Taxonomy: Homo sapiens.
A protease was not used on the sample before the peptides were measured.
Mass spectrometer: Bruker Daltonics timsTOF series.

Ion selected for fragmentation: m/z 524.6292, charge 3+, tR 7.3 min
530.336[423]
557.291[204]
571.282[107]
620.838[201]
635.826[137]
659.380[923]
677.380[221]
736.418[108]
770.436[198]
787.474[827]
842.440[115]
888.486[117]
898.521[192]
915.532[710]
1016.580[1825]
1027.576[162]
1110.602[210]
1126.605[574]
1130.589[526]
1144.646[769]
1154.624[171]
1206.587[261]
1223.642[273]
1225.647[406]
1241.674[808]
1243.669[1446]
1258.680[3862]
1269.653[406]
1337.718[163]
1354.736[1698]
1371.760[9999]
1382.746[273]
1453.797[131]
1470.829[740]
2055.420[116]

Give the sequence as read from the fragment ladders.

Given a precursor m/z of 524.6292 and a charge of 3+, the neutral mass equals 1570.866 Da.

Here is the y series, read from the C-terminus and starting from water plus a proton (19.018):
y? 530.336: +511.318 = a gap, not read here
y? 659.380: +129.044 = E
y? 787.474: +128.094 = K
y? 915.532: +128.058 = Q
y? 1016.580: +101.048 = T
y? 1144.646: +128.066 = Q
y? 1258.680: +114.034 = N
y? 1371.760: +113.080 = L/I
y? 1470.829: +99.069 = V
Gap between the last y ion and the whole peptide (MH+): 101.04 = T

The steps fix TVLNQTQKE<511.318>, where a mass stands for residues that they leave open. L is written for L/I.

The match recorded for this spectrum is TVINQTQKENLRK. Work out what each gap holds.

511.318 Da is NLRK, whose residues add up to 511.323.
Whole peptide: calculated 1570.879 Da, measured 1570.866.

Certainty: 0.99
Fragment ions: y4 530.336 | y5 659.380 | y6 787.474 | y7 915.532 | y8 1016.580 | y9 1144.646 | y10 1258.680 | y11 1371.760 | y12 1470.829 | y10-H2O²⁺ 620.838 | y11-NH3 1354.736 | y11-H2O²⁺ 677.380 | y12-NH3 1453.797